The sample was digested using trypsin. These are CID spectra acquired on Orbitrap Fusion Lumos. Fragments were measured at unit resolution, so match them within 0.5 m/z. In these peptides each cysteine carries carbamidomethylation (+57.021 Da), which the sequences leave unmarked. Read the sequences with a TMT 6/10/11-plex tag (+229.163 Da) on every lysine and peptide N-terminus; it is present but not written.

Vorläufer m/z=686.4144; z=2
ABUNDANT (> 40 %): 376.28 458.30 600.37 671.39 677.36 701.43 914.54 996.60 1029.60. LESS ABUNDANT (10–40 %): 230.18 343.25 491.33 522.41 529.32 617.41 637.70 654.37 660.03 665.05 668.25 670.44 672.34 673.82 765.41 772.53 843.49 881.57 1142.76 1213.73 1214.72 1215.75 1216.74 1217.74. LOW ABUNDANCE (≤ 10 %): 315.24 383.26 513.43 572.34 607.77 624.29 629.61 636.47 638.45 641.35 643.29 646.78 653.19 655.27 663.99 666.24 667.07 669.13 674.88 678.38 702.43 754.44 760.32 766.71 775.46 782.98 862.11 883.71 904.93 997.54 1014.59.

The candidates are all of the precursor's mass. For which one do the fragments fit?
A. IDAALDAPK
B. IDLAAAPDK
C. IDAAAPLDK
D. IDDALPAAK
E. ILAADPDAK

Candidate C: IDAAAPLDK. Matching b and y ions: 10 for A, 8 for B, 14 for C, 6 for D and 5 for E.

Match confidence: 99%
Fragment matches:
376.28 → y1
491.33 → y2
701.43 → y4
772.53 → y5
843.49 → y6
914.54 → y7
1029.60 → y8
343.25 → b1
458.30 → b2
529.32 → b3
600.37 → b4
671.39 → b5
881.57 → b7
996.60 → b8
754.44 → y5-18
315.24 → a1
572.34 → a4
677.36 → precursor-18^2
672.34 → b5 13C
702.43 → y4 13C
997.54 → b8 13C